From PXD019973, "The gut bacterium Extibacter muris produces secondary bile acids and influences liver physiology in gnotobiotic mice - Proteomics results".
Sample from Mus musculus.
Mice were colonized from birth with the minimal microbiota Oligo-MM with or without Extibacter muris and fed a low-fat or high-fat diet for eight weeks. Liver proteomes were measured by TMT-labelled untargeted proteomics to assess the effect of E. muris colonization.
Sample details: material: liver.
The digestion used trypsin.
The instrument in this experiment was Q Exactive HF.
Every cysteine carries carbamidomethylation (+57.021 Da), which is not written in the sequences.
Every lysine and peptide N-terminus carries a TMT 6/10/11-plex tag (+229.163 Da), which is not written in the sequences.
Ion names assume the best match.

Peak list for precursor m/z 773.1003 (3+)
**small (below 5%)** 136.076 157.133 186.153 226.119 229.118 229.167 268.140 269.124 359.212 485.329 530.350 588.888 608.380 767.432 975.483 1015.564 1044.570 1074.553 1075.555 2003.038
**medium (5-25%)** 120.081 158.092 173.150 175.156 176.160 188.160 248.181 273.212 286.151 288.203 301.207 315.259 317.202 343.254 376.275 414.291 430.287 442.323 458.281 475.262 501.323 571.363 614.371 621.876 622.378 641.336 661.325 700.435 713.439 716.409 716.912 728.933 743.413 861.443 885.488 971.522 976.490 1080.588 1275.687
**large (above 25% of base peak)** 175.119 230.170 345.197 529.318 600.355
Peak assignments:
175.119: y1 +R
475.262: y4 +TAQ
661.325: y6 +GE
861.443: y8 +SL
975.483: y9 +N
1074.553: y10 +V
716.409: y11++ +K
345.197: b1 +D
458.281: b2 +L
529.318: b3 +A
600.355: b4 +A
713.439: b5 +L
885.488: b7 +GD
621.876: b8++ +K
158.092: y1-NH3
286.151: y2-NH3
317.202: a1
430.287: a2
501.323: a3
230.170: cleaved tag
622.378: b8++ 13C
716.912: y11++ 13C
976.490: y9 13C
1075.555: y10 13C
Rank 1: DLAALGDKVNSLGETAQR with an M+1 precursor
Reliability: fairly high, 90%
PTMs: only the fixed ones
Elemental formula: C93[13C]8H172N26[15N]2O33
Monoisotopic mass: 2315.2851 Da
Explained intensity: 60%
Protein: Spectrin alpha chain, non-erythrocytic 1 (Sptan1, P16546)
Position in protein: 1281-1298
Taxon: Mus musculus
Measured neutral mass: 2316.279 Da (M+1 peak)
Stretches of unproven order: G6-D7, S11-L12, G13-E14, T15-Q17